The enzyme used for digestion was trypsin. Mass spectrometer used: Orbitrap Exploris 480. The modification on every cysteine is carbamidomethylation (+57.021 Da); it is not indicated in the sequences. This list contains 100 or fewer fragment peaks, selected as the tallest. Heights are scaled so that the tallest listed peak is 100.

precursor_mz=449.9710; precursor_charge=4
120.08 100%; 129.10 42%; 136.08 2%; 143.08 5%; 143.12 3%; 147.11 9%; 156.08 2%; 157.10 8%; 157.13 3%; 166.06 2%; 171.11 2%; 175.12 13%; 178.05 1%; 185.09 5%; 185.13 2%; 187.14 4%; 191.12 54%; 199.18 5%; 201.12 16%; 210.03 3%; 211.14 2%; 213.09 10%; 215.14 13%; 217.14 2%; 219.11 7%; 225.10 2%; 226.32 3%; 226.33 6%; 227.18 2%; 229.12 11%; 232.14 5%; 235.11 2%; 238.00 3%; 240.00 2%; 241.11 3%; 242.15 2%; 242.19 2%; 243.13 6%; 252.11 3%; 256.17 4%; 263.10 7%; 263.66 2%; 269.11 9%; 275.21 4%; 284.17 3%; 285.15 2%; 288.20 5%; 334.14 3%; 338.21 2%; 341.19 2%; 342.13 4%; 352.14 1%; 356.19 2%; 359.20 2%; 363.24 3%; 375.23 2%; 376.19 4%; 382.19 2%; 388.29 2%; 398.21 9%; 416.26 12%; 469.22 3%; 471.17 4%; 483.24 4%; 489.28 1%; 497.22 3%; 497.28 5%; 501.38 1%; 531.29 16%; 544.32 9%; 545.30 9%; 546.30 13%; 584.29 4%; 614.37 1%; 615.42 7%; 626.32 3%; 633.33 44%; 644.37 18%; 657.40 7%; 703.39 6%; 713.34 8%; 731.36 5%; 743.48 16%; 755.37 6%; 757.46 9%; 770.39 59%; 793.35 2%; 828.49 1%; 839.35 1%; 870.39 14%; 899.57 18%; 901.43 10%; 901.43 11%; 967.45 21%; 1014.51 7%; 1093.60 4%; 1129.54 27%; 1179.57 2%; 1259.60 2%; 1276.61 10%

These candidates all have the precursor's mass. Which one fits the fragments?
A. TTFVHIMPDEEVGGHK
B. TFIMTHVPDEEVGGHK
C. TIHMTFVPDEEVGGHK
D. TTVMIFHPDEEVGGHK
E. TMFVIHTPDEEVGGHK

C
In terms of matched b and y ions, the counts are 10 for A, 10 for B, 13 for C, 10 for D and 9 for E.

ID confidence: high, 99%
Fragment assignments:
imm. F	120.08
y1-H2O	129.10
y1	147.11
a2	187.14
b2	215.14
int GGH	252.11
y2	284.17
y3	341.19
int PDE	342.13
int IHM	382.19
y4	398.21
int PDEE	471.17
b4	483.24
y5	497.28
b5	584.29
y6	626.32
b6-H2O	713.34
b6	731.36
y7	755.37
y8	870.39
y9	967.45
Probable second peptide in the scan: AFDLMHSGNSIR/3 at m/z 449.89, with y1 175.12, b2 219.11, y2 288.20, b3 334.14, y3 375.23, y4 489.28, y5 546.30, y6 633.33, y7 770.39, y8 901.43, y9 1014.51, y10 1129.54, y11 1276.61